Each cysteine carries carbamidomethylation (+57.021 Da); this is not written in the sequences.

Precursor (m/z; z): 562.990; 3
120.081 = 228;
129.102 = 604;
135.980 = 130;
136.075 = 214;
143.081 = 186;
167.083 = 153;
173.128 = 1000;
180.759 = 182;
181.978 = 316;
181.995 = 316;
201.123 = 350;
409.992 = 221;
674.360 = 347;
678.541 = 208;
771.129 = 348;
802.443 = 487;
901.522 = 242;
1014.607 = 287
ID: SIAAATSALVKAASAAQR
How sure: 0.90
Modified residues: none | Elemental formula: C71H127N23O24 | Backbone bonds with an ion: 4 of 17 | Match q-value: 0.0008 | Neutral mass: 1685.948 Da | Stretches of unproven order: S1-I2, A3-A8, V10-K11, A12-R18
Assignments: 173.128 -> a(2); 201.123 -> b(2); 674.360 -> y(7); 1014.607 -> y(10); 901.522 -> y(9); 143.081 -> int AA

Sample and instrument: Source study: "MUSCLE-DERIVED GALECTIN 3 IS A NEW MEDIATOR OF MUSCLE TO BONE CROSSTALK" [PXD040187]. Organism of origin: Mus musculus. The protease used was trypsin. The peptides were measured on Q Exactive.